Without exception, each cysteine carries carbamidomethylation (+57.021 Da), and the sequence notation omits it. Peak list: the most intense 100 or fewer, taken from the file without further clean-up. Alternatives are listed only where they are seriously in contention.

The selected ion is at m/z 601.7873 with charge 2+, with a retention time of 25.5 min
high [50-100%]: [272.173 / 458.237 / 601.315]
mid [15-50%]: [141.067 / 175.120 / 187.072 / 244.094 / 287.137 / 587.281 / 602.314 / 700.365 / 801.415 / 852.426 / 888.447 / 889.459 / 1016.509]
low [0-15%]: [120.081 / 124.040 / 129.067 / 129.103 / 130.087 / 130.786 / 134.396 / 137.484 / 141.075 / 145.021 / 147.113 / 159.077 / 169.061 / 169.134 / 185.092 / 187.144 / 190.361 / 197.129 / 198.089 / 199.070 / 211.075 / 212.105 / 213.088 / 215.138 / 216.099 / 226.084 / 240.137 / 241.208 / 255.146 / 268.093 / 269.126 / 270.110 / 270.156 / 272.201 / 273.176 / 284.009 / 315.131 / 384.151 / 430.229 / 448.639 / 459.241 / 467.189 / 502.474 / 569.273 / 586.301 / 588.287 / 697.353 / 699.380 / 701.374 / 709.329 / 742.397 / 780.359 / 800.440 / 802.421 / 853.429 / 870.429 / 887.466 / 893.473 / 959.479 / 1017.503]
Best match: GEGASTLQ[Deamidated]GEPR
Conf.: firm
Monoisotopic mass: 1201.5575 Da | Precursor mass error: +2.1 ppm | Explained intensity: 63% | Source protein: Drebrin (DBN1, Q16643) | Neutral mass: 1201.560 Da | Residues whose order the peaks leave open: G1-E2, G9-E10
Peak assignments: 129.07 internal-GA | 159.08 a2 | 169.06 b2-H2O | 175.12 y1 | 187.07 b2 | 187.14 internal-TL-CO | 197.13 internal-TL-H2O | 215.14 internal-TL | 216.10 a3 | 226.08 b3-H2O | 244.09 b3 | 255.15 y2-NH3 | 272.17 y2 | 273.18 y2 iso1 | 287.14 a4 | 315.13 b4 | 384.15 b5-H2O | 458.24 y4 | 459.24 y4 iso1 | 569.27 y5-H2O | 587.28 y5 | 588.29 y5 iso1 | 700.37 y6 | 701.37 y6 iso1 | 801.42 y7 | 802.42 y7 iso1 | 870.43 y8-H2O | 888.45 y8 | 959.48 y9 | 1016.51 y10 | 1017.50 y10 iso1

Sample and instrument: This one is from Homo sapiens. Fragmentation by HCD.